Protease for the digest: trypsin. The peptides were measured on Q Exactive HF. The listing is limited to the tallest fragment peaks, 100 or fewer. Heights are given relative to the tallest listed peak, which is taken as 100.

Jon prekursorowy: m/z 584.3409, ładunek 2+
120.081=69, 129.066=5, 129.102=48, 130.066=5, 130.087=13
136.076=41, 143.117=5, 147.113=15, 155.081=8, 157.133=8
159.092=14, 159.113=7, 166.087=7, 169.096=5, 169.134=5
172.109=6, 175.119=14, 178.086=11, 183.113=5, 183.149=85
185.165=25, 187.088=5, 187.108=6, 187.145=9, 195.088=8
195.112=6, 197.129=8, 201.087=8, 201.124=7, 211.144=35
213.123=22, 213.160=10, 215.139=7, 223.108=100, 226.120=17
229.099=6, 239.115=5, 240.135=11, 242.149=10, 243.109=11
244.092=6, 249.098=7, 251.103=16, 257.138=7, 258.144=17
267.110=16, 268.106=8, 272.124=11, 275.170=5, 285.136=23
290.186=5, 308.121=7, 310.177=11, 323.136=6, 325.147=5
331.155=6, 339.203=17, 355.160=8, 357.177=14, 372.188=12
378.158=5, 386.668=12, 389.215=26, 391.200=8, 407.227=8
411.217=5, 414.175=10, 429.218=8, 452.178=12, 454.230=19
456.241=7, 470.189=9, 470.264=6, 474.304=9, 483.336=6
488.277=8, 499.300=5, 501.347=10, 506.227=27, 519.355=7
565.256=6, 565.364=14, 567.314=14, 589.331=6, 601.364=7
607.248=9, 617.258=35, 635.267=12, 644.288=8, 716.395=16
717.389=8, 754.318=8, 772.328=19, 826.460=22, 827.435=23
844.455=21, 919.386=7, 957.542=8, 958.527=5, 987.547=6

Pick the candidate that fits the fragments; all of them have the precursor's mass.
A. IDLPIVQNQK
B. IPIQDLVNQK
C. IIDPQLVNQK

The peptide is IPIQDLVNQK (B). The b and y ions that match come to 3 for A, 10 for B and 6 for C.

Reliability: confident
Explained peaks: 147.113 is y1, 275.170 is y2, 389.215 is y3, 488.277 is y4, 601.364 is y5, 716.395 is y6, 844.455 is y7, 957.542 is y8, 211.144 is b2, 567.314 is b5, 129.102 is y1-H2O, 130.087 is y1-NH3, 258.144 is y2-NH3, 372.188 is y3-NH3, 827.435 is y7-NH3, 470.264 is y8-H2O^2, 183.149 is a2, 339.203 is int. PIQ, 357.177 is int. IQD, 454.230 is int. PIQD